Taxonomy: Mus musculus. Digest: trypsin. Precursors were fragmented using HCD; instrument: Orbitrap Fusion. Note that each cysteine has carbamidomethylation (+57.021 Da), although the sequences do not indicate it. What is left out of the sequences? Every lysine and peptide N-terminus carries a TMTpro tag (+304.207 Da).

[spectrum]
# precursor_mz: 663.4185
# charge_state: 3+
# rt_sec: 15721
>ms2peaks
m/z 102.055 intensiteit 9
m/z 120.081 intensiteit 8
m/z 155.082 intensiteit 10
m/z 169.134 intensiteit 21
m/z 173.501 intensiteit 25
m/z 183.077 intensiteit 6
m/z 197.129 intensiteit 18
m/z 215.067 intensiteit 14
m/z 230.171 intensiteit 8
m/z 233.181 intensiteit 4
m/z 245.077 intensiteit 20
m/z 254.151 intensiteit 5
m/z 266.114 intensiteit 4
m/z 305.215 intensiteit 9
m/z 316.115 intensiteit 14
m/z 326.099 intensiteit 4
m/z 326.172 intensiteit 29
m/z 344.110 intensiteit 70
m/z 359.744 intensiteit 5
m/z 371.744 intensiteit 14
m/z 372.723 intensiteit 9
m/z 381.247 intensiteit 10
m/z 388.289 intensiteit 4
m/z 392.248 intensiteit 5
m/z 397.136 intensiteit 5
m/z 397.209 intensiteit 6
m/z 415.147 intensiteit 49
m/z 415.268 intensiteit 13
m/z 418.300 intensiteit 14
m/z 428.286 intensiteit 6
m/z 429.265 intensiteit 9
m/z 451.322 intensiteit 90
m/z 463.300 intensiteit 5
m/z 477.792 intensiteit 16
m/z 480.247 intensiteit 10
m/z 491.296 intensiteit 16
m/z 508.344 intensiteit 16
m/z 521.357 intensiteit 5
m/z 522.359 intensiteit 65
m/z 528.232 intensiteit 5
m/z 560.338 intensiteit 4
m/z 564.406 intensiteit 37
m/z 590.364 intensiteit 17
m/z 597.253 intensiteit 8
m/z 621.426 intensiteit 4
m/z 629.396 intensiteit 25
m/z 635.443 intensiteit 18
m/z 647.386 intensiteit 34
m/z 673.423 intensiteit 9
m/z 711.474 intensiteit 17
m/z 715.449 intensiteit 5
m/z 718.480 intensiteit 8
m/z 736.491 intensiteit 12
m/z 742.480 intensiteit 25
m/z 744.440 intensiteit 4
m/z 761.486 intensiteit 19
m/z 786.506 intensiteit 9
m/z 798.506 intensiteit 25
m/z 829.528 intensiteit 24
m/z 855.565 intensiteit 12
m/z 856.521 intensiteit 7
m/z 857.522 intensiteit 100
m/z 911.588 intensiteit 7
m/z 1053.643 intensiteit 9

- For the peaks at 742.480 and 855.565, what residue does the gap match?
  A gap of 113.085 fits leucine or isoleucine (L/I), residue mass 113.084.

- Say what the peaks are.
  451.322 = y1, 742.480 = b4, 629.396 = b3, 761.486 = y5, 508.344 = y2, 418.300 = b1, 855.565 = b5, 381.247 = y5²⁺, 305.215 = intact tag

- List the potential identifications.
  LPNILLTGTPGVGK - 99%
Probably mixed in: WVGPLPVEATLAK (3+, m/z 663.74): 522.359 = y2, 590.364 = b2, 635.443 = y3, 647.386 = b3, 736.491 = y4, 744.440 = b4, 857.522 = b5, 1053.643 = b7